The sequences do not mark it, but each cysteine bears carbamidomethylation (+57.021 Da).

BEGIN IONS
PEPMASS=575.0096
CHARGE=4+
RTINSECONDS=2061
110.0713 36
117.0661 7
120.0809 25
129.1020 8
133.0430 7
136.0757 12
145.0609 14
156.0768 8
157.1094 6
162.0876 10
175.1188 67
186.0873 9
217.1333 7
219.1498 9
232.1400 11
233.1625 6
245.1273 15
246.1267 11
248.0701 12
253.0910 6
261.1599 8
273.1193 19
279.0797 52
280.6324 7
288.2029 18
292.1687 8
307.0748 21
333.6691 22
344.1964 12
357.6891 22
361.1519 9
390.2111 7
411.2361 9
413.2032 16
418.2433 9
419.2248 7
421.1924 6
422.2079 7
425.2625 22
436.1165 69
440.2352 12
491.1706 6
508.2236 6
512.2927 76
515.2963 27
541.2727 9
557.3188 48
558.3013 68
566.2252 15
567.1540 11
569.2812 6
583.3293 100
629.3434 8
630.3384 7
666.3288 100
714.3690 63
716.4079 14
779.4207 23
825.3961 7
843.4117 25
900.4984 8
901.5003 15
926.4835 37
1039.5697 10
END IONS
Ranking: no peptide assigned
Observed mass: 2296.009 Da

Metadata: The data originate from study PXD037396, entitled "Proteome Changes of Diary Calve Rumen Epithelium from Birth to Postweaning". Biological source: Bos taurus. Recorded for this sample: strain: Holstein; material: rumen epithelium. Proteolysis: trypsin. Fragmentation by HCD; spectra measured on Q Exactive HF.